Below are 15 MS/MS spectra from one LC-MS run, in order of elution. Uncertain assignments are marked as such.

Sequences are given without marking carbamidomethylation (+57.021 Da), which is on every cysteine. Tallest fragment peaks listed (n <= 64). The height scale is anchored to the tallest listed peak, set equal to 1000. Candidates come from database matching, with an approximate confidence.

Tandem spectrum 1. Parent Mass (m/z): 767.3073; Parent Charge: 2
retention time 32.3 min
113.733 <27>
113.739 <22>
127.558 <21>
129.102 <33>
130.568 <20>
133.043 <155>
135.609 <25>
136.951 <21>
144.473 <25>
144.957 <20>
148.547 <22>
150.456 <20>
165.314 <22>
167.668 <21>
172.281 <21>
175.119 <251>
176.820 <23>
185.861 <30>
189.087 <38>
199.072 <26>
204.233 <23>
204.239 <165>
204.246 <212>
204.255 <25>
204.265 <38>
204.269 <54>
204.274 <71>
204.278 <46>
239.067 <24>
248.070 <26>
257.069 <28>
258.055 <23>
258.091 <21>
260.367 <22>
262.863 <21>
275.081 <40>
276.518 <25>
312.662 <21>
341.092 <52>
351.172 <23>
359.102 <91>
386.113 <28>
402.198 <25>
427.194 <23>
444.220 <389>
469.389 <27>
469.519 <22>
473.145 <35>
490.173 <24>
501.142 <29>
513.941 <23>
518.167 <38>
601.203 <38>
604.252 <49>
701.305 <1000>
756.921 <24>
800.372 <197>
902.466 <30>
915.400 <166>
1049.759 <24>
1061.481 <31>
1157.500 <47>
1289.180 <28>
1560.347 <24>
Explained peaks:
m/z 175.12: y1
m/z 444.22: y4
m/z 604.25: y5
m/z 701.31: y6
m/z 800.37: y7
m/z 915.40: y8
m/z 1157.50: y10
m/z 427.19: y4-NH3
m/z 199.07: b2-H2O
m/z 359.10: b3-H2O
m/z 473.15: b4-H2O
m/z 601.20: b5-H2O
m/z 189.09: a2
m/z 248.07: internal SC
m/z 258.09: internal PC
m/z 275.08: internal CN
m/z 490.17: internal SCNQ
m/z 518.17: internal CNQD
m/z 133.04: imm C(cam)
Potential peptides:
- ESCNQDVPCPGDR	0.99
Bonds covered: 7 of 12; Neutral mass: 1532.600 Da

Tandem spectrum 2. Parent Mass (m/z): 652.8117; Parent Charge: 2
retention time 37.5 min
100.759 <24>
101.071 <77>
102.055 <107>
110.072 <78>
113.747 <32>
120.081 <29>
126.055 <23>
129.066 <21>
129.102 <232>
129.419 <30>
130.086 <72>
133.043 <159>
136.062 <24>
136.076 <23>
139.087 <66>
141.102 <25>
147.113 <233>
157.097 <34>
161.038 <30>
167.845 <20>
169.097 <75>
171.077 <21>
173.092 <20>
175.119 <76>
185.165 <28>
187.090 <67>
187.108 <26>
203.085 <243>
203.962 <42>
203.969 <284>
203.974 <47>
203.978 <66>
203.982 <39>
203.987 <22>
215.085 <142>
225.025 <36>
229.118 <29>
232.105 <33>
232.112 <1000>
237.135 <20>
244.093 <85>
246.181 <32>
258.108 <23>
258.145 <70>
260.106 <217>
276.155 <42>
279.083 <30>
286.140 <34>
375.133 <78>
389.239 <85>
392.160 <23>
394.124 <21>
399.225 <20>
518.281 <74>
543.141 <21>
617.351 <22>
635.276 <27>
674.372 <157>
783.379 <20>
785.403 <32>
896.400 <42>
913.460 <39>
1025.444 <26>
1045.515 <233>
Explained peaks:
m/z 147.11: y1
m/z 276.16: y2
m/z 389.24: y3
m/z 518.28: y4
m/z 617.35: y5
m/z 674.37: y6
m/z 1045.52: y9
m/z 260.11: b2
m/z 375.13: b3
m/z 129.10: y1-H2O
m/z 130.09: y1-NH3
m/z 258.15: y2-H2O
m/z 785.40: y7-NH3
m/z 913.46: y8-NH3
m/z 133.04: a1
m/z 232.11: a2
m/z 157.10: internal GV
m/z 229.12: internal VE
m/z 244.09: internal DQ
m/z 286.14: internal GVE
m/z 399.23: internal GVEI
m/z 101.07: imm Q
m/z 102.06: imm E
Potential peptides:
- CVDQQGVEIEK	0.99
Bonds covered: 8 of 10; Neutral mass: 1303.609 Da

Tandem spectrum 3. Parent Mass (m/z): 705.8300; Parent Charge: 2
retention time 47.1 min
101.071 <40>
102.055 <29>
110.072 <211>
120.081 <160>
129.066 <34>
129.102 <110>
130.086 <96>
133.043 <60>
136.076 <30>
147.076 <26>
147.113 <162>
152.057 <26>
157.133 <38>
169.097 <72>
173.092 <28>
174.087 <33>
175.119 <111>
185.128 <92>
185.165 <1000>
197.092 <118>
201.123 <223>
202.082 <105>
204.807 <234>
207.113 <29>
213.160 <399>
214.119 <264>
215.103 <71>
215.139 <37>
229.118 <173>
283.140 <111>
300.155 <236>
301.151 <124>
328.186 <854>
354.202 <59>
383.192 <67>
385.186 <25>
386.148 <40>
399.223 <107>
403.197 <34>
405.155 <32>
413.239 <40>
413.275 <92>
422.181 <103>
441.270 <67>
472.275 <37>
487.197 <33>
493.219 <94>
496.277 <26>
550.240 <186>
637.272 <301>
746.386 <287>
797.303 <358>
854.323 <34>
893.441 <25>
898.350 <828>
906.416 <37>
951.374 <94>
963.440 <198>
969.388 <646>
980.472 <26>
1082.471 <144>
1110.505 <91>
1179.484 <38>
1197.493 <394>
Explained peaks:
m/z 175.12: y1
m/z 422.18: y3
m/z 493.22: y4
m/z 550.24: y5
m/z 637.27: y6
m/z 797.30: y7
m/z 898.35: y8
m/z 969.39: y9
m/z 1082.47: y10
m/z 1197.49: y11
m/z 213.16: b2
m/z 328.19: b3
m/z 441.27: b4
m/z 405.16: y3-NH3
m/z 951.37: y9-H2O
m/z 1179.48: y11-H2O
m/z 185.17: a2
m/z 413.28: a4
m/z 101.07: internal GA-CO
m/z 129.07: internal GA
m/z 157.13: internal LA-CO
m/z 173.09: internal AT
m/z 185.13: internal LA
m/z 201.12: internal DL-CO
m/z 215.10: internal VD
m/z 229.12: internal DL
m/z 300.16: internal DLA
m/z 399.22: internal VDLA
m/z 133.04: imm C(cam)
Potential peptides:
- LVDLATCSGASCR via the M+1 peak	0.99
Bonds covered: 10 of 12; Neutral mass: 1409.645 Da (M+1 peak)

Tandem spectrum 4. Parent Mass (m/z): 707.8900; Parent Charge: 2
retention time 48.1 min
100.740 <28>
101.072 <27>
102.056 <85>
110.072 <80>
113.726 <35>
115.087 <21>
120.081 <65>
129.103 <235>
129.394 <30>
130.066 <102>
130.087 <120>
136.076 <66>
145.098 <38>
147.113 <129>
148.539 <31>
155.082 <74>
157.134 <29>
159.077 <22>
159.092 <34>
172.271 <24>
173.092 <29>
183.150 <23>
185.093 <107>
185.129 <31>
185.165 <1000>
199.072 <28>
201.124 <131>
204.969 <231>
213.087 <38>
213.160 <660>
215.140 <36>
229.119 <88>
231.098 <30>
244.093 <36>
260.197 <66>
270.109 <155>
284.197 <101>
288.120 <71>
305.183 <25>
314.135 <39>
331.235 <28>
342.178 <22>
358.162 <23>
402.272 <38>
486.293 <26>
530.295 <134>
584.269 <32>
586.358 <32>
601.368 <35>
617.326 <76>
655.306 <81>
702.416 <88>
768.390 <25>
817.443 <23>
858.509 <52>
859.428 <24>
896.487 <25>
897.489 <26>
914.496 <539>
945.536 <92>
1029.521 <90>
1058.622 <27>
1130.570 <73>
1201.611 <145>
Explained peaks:
m/z 147.11: y1
m/z 260.20: y2
m/z 331.24: y3
m/z 402.27: y4
m/z 601.37: y7
m/z 702.42: y8
m/z 817.44: y9
m/z 914.50: y10
m/z 1029.52: y11
m/z 1130.57: y12
m/z 1201.61: y13
m/z 213.16: b2
m/z 284.20: b3
m/z 129.10: y1-H2O
m/z 130.09: y1-NH3
m/z 896.49: y10-H2O
m/z 185.17: a2
m/z 145.10: internal AT-CO
m/z 155.08: internal AT-H2O
m/z 157.13: internal IA-CO
m/z 159.08: internal TG
m/z 173.09: internal AT
m/z 185.09: internal DP-CO
m/z 185.13: internal IA
m/z 213.09: internal DP
m/z 270.11: internal ATD-H2O
m/z 288.12: internal ATD
m/z 314.14: internal TDP
m/z 897.49: y10-H2O M+1
Potential peptides:
- VIATDPDTGAAAAIK via the M+1 peak	0.90
Bonds covered: 11 of 14; Neutral mass: 1413.765 Da (M+1 peak)

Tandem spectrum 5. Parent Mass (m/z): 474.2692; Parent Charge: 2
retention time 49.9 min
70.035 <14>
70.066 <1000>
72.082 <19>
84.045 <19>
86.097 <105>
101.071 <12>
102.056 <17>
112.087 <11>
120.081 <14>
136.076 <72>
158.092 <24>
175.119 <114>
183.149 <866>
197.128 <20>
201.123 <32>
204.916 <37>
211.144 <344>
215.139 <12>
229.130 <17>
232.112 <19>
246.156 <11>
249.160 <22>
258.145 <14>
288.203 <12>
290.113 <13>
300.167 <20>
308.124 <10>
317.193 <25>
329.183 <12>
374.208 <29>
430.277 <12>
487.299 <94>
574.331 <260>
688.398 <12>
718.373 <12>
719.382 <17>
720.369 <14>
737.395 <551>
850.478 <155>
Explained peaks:
m/z 175.12: y1
m/z 246.16: y2
m/z 317.19: y3
m/z 430.28: y4
m/z 487.30: y5
m/z 574.33: y6
m/z 737.40: y7
m/z 850.48: y8
m/z 211.14: b2
m/z 374.21: b3
m/z 158.09: y1-NH3
m/z 229.13: y2-NH3
m/z 300.17: y3-NH3
m/z 719.38: y7-H2O
m/z 720.37: y7-NH3
m/z 183.15: a2
m/z 258.15: internal SGL
m/z 290.11: internal YSG-H2O
m/z 308.12: internal YSG
m/z 329.18: internal SGLA
m/z 70.07: imm P
m/z 86.10: imm L/I
m/z 112.09: imm R-NH3
m/z 136.08: imm Y
Potential peptides:
- PLYSGLAAR	0.99
Bonds covered: 8 of 8; Neutral mass: 946.524 Da

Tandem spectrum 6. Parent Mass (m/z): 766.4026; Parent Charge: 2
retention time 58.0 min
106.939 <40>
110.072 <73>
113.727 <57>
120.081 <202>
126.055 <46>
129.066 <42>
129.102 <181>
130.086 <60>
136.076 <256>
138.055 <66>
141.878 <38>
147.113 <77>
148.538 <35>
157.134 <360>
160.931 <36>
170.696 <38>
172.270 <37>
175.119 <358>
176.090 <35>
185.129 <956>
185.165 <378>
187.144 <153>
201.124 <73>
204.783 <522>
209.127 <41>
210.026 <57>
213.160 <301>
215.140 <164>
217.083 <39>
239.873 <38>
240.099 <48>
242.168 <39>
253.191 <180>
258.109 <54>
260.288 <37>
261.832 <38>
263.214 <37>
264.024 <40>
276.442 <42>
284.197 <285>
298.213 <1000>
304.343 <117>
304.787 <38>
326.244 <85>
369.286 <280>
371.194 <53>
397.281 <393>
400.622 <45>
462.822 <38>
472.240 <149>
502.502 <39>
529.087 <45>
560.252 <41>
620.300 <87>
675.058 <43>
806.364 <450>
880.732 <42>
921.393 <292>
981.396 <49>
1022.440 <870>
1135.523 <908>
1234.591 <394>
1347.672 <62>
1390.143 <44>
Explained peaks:
m/z 175.12: y1
m/z 620.30: y5
m/z 806.36: y7
m/z 921.39: y8
m/z 1022.44: y9
m/z 1135.52: y10
m/z 1234.59: y11
m/z 1347.67: y12
m/z 185.13: b2
m/z 298.21: b3
m/z 397.28: b4
m/z 157.13: a2
m/z 369.29: a4
m/z 185.17: internal IV-CO
m/z 187.14: internal IT-CO
m/z 213.16: internal IV
m/z 215.14: internal IT
m/z 217.08: internal TD
m/z 240.10: internal EQ-H2O
m/z 258.11: internal EQ
m/z 284.20: internal AIV
m/z 326.24: internal IVI
Potential peptides:
- IAIVITDGEQTTDR	0.99
Bonds covered: 8 of 13; Neutral mass: 1530.791 Da

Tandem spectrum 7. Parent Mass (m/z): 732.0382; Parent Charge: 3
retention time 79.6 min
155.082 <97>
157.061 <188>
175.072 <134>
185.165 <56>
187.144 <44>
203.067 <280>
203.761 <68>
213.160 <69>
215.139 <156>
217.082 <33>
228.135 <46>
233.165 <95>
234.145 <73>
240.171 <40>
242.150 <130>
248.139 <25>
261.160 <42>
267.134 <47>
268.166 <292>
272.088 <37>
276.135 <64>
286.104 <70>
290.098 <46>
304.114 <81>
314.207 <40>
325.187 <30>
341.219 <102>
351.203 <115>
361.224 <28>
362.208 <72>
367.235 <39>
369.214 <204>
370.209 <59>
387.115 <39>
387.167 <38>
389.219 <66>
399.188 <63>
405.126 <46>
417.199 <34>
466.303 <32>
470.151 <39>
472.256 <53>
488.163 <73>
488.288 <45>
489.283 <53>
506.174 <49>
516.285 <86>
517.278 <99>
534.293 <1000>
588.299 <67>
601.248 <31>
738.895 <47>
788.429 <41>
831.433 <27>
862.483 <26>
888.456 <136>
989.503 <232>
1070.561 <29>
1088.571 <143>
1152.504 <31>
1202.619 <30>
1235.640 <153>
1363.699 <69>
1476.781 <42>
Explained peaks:
m/z 234.15: y2
m/z 588.30: y5
m/z 831.43: y7
m/z 888.46: y8
m/z 989.50: y9
m/z 1088.57: y10
m/z 1235.64: y11
m/z 1476.78: y13
m/z 738.90: y13 2+
m/z 788.43: y14 2+
m/z 203.07: b2
m/z 290.10: b3
m/z 405.13: b4
m/z 506.17: b5
m/z 1070.56: y10-H2O
m/z 272.09: b3-H2O
m/z 387.12: b4-H2O
m/z 488.16: b5-H2O
m/z 601.25: b6-H2O
m/z 175.07: a2
m/z 286.10: internal SDT-H2O
m/z 304.11: internal SDT
m/z 314.21: internal TIV
m/z 341.22: internal VLQ
m/z 389.22: internal LQF
m/z 417.20: internal SDTI
m/z 488.29: internal VLQF
Potential peptides:
- SDSDTIVLQFVTGSRPQESK	0.75
Neutral mass: 2193.093 Da

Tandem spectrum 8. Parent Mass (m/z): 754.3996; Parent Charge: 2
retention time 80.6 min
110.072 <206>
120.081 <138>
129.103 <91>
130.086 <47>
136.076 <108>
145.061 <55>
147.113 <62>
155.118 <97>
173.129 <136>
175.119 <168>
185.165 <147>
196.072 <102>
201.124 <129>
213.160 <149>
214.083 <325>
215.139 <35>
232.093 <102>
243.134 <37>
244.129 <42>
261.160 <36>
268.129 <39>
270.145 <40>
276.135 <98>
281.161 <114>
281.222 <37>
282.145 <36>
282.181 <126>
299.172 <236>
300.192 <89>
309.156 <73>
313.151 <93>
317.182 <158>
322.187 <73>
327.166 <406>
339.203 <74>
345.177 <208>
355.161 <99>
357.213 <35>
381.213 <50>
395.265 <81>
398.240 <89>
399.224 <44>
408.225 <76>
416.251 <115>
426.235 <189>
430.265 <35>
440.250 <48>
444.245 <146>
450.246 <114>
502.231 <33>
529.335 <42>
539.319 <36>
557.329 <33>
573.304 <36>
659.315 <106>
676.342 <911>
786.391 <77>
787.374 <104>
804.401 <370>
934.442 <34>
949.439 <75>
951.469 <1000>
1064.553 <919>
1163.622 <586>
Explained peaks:
m/z 175.12: y1
m/z 322.19: y2
m/z 450.25: y3
m/z 676.34: y5
m/z 804.40: y6
m/z 951.47: y7
m/z 1064.55: y8
m/z 1163.62: y9
m/z 145.06: b2
m/z 232.09: b3
m/z 345.18: b4
m/z 444.25: b5
m/z 557.33: b6
m/z 659.32: y5-NH3
m/z 786.39: y6-H2O
m/z 787.37: y6-NH3
m/z 934.44: y7-NH3
m/z 573.30: y9-H2O 2+
m/z 214.08: b3-H2O
m/z 327.17: b4-H2O
m/z 426.24: b5-H2O
m/z 539.32: b6-H2O
m/z 317.18: a4
m/z 416.25: a5
m/z 529.34: a6
m/z 173.13: internal SI-CO
m/z 185.17: internal IV-CO
m/z 201.12: internal SI
m/z 213.16: internal IV
m/z 261.16: internal LF
m/z 276.14: internal FQ
m/z 282.18: internal SIV-H2O
m/z 300.19: internal SIV
m/z 355.16: internal QPE
m/z 502.23: internal FQPE
m/z 120.08: imm F
Potential peptides:
- GSSIVLFQPEQFR	0.75
Neutral mass: 1506.785 Da

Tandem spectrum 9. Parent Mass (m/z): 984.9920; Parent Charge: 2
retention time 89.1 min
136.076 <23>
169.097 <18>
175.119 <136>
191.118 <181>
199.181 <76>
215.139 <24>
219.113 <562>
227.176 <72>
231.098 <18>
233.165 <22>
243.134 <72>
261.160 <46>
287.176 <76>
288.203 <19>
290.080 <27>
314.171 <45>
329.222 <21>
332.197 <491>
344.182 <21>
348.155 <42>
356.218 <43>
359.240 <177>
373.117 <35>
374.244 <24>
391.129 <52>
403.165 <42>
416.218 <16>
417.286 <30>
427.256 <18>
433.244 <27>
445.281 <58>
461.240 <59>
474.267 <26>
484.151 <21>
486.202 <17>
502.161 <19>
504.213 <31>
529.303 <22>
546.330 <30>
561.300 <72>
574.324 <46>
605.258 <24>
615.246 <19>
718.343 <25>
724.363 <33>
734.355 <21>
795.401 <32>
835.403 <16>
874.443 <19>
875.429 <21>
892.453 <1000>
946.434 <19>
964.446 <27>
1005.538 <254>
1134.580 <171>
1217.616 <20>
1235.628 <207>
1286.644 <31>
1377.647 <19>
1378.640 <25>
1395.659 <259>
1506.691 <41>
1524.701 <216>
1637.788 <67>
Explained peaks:
m/z 175.12: y1
m/z 288.20: y2
m/z 359.24: y3
m/z 474.27: y4
m/z 561.30: y5
m/z 724.36: y6
m/z 795.40: y7
m/z 892.45: y8
m/z 1005.54: y9
m/z 1134.58: y10
m/z 1235.63: y11
m/z 1395.66: y12
m/z 1524.70: y13
m/z 1637.79: y14
m/z 219.11: b2
m/z 332.20: b3
m/z 445.28: b4
m/z 574.32: b5
m/z 734.36: b6
m/z 835.40: b7
m/z 964.45: b8
m/z 874.44: y8-H2O
m/z 875.43: y8-NH3
m/z 1217.62: y11-H2O
m/z 1377.65: y12-H2O
m/z 1378.64: y12-NH3
m/z 1506.69: y13-H2O
m/z 946.43: b8-H2O
m/z 191.12: a2
m/z 417.29: a4
m/z 546.33: a5
m/z 169.10: internal PA
m/z 199.18: internal LL-CO
m/z 215.14: internal LE-CO
m/z 227.18: internal LL
m/z 231.10: internal TE
m/z 233.17: internal FL-CO
m/z 243.13: internal LE
m/z 261.16: internal FL
m/z 290.08: internal EC
m/z 344.18: internal TEL
m/z 356.22: internal LLE
m/z 373.12: internal ECT-H2O
m/z 374.24: internal FLL
m/z 391.13: internal ECT
m/z 403.17: internal LEC
m/z 504.21: internal LECT
m/z 605.26: internal PAYSDA
m/z 136.08: imm Y
Potential peptides:
- AFLLECTELPAYSDAIR	0.75
Neutral mass: 1967.969 Da

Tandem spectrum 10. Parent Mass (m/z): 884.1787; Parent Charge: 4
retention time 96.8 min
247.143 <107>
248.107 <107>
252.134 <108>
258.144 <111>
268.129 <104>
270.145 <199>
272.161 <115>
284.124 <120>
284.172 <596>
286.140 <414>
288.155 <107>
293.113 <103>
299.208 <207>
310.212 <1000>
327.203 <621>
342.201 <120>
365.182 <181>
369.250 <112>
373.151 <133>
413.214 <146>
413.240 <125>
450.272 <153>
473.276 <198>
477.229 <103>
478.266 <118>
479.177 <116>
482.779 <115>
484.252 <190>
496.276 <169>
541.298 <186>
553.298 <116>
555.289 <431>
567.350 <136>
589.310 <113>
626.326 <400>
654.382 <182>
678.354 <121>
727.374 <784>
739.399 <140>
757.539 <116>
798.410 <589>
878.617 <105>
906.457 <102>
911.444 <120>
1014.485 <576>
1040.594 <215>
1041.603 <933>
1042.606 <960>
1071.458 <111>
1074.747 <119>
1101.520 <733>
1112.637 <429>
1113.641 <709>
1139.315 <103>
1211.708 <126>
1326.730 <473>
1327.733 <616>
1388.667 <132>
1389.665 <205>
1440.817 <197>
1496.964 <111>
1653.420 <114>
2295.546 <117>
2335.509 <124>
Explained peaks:
m/z 284.17: y2
m/z 413.21: y3
m/z 484.25: y4
m/z 555.29: y5
m/z 626.33: y6
m/z 727.37: y7
m/z 798.41: y8
m/z 1014.49: y10
m/z 1101.52: y11
m/z 1388.67: y14
m/z 286.14: b3
m/z 496.28: b5
m/z 268.13: b3-H2O
m/z 365.18: b4-H2O
m/z 478.27: b5-H2O
m/z 258.14: a3
m/z 270.15: internal SSL-H2O
m/z 288.16: internal SSL
m/z 310.21: internal VPL
m/z 473.28: internal PLVY
m/z 1389.67: y14 M+1
Potential peptides:
- EGVPLVYESFNWNHGVFVASSLSSEATAAAEHK	0.90
Bonds covered: 12 of 32; Neutral mass: 3532.686 Da

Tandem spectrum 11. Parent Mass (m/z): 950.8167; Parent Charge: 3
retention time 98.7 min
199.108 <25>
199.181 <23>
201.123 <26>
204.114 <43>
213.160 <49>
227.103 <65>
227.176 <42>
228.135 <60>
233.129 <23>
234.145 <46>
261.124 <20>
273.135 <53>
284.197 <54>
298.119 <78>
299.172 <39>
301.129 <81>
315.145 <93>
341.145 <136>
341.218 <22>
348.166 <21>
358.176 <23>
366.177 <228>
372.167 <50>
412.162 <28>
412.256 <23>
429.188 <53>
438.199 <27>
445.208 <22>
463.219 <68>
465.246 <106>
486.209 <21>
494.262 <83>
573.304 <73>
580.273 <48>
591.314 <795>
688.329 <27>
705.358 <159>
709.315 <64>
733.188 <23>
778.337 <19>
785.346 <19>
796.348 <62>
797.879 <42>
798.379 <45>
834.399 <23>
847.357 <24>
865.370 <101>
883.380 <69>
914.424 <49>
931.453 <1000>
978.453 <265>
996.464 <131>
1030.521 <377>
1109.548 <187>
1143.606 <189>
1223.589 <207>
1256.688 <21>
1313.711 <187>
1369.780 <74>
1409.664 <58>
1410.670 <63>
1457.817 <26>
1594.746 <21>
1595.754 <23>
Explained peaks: no assignments
Potential peptides: unidentified
Neutral mass: 2849.428 Da

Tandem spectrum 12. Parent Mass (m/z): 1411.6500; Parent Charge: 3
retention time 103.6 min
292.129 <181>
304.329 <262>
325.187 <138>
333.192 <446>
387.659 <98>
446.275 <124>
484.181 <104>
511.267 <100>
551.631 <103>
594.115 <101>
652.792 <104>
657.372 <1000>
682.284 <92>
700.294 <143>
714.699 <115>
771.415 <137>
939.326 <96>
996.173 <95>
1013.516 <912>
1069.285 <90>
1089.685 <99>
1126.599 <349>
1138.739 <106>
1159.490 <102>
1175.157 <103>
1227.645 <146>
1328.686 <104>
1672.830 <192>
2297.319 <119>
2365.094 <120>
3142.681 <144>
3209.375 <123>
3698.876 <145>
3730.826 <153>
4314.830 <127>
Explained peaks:
m/z 333.19: y2
m/z 446.28: y3
m/z 657.37: y5
m/z 771.42: y6
m/z 1013.52: y9
m/z 1126.60: y10
m/z 1227.65: y11
m/z 1328.69: y12
m/z 1672.83: y15
m/z 700.29: b6
m/z 682.28: b6-H2O
m/z 325.19: internal PNL
m/z 511.27: internal PNLW
Potential peptides:
- QSFSSYPGTLTSGDDFYMLSSGMVSQETTIGNANPNLWK via the M+2 peak	0.90
Bonds covered: 10 of 38; Neutral mass: 4231.928 Da (M+2 peak)

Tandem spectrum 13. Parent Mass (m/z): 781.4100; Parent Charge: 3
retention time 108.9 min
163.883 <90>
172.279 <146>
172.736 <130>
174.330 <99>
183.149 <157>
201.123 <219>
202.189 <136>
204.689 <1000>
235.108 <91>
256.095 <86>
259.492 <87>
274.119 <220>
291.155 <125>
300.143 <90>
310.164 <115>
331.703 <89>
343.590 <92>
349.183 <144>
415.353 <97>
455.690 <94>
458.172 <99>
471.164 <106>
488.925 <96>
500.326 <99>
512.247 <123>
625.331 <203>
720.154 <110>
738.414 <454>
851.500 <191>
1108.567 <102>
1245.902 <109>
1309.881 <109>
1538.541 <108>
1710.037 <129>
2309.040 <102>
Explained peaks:
m/z 349.18: y3
m/z 512.25: y4
m/z 625.33: y5
m/z 738.41: y6
m/z 851.50: y7
Potential peptides:
- GMPLYSTVNLNNWLLIYSSR via the M+1 peak	0.90
Bonds covered: 5 of 19; Neutral mass: 2341.208 Da (M+1 peak)

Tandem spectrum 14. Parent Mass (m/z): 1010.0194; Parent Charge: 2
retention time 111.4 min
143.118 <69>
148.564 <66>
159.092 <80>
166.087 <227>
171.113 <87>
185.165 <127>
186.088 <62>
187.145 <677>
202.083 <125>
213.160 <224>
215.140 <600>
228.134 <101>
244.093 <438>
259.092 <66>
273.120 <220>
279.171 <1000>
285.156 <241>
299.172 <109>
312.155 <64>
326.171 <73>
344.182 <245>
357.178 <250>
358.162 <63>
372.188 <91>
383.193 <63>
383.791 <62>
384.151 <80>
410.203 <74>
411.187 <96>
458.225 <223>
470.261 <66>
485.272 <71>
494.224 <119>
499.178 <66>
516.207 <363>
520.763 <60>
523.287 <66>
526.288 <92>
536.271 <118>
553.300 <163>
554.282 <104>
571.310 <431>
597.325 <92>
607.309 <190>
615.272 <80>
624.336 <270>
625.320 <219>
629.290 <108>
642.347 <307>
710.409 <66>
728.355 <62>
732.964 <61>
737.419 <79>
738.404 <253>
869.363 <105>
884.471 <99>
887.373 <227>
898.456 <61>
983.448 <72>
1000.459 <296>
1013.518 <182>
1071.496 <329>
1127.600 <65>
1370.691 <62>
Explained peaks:
m/z 166.09: y1
m/z 279.17: y2
m/z 215.14: b2
m/z 344.18: b3
m/z 458.23: b4
m/z 571.31: b5
m/z 642.35: b6
m/z 884.47: b8
m/z 1013.52: b9
m/z 326.17: b3-H2O
m/z 553.30: b5-H2O
m/z 554.28: b5-NH3
m/z 624.34: b6-H2O
m/z 625.32: b6-NH3
m/z 737.42: b7-H2O
m/z 738.40: b7-NH3
m/z 187.15: a2
m/z 143.12: internal AV-CO
m/z 171.11: internal AV
m/z 185.17: internal VL-CO
m/z 186.09: internal NA
m/z 202.08: internal SN
m/z 213.16: internal VL
m/z 228.13: internal NL
m/z 244.09: internal EN
m/z 259.09: internal EE
m/z 273.12: internal SNA
m/z 285.16: internal NAV
m/z 299.17: internal NLA
m/z 357.18: internal LEN
m/z 358.16: internal EID
m/z 372.19: internal SNAV
m/z 470.26: internal LENL
Potential peptides:
- TLENLALEEIDQSNAVLF	0.99
Bonds covered: 9 of 17; Neutral mass: 2018.024 Da

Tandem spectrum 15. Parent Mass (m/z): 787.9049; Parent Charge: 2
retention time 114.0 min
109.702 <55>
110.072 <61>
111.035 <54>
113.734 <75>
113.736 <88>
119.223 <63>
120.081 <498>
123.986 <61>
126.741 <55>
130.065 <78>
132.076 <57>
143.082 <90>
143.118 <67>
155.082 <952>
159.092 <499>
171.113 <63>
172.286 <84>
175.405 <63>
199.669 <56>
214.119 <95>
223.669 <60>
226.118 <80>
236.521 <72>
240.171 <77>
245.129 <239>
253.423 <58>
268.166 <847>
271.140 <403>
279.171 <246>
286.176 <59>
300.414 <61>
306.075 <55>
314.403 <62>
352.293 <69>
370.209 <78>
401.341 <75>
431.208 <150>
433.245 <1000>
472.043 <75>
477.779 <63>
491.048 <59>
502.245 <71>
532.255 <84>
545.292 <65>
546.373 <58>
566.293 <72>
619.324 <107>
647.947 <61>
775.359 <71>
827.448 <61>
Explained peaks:
m/z 279.17: y2
m/z 433.25: y4
m/z 619.32: y5
m/z 143.08: b2
m/z 271.14: b3
m/z 370.21: b4
m/z 566.29: b6-NH3
m/z 268.17: internal PGL
m/z 431.21: internal PFW
m/z 120.08: imm F
m/z 159.09: imm W
Potential peptides:
- AAQVNVEPFWPGLF	0.80
Neutral mass: 1573.795 Da

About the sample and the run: Protease for the digest: trypsin. Analysis was carried out on Q Exactive.